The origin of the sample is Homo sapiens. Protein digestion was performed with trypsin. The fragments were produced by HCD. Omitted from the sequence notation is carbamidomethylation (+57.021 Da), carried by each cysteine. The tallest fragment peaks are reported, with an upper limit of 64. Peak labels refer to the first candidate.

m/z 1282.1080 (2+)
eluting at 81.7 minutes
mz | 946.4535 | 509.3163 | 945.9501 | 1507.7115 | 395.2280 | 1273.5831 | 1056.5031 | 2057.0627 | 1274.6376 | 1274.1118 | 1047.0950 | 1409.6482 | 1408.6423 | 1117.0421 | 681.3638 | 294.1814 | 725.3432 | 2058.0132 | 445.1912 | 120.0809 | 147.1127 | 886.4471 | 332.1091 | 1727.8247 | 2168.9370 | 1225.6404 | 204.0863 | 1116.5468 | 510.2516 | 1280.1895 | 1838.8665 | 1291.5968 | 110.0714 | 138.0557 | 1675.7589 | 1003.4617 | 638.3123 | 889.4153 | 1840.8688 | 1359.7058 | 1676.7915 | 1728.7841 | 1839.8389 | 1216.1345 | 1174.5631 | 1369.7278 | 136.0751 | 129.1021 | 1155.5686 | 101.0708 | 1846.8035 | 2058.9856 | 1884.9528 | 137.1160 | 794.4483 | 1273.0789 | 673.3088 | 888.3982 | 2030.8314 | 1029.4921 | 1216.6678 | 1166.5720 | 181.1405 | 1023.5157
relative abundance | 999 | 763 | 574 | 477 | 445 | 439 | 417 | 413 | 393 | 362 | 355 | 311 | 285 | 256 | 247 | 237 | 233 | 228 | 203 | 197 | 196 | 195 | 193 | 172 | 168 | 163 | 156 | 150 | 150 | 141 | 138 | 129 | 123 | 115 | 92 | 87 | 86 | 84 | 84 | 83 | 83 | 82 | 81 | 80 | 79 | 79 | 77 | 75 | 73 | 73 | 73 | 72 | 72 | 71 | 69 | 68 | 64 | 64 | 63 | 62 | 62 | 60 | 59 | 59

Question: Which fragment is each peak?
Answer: 946.4535 [y16++ isotope], 945.9501 [y16++], 1507.7115 [b13], 395.2280 [y3], 1273.5831 [precursor-NH3++], 1056.5031 [y9], 1409.6482 [y12-NH3], 1408.6423 [b12], 1117.0421 [y19++ isotope], 294.1814 [y2], 725.3432 [y6], 445.1912 [b4], 120.0809 [Imm-F], 147.1127 [y1], 332.1091 [b3], 1727.8247 [y15], 2168.9370 [b19], 1116.5468 [y19++], 510.2516 [y4], 1838.8665 [b16], 1003.4617 [y17++], 638.3123 [y5], 136.0751 [Imm-Y], 129.1021 [y1-H2O], 1155.5686 [y10], 101.0708 [Imm-Q], 1273.0789 [precursor-H2O++], 673.3088 [b6], 888.3982 [y7]

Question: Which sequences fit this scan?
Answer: SEDLLDYGPFRDVPAYSQDTFK - 99%

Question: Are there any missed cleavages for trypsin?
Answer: The enzyme failed to cut after R11, giving a count of 1.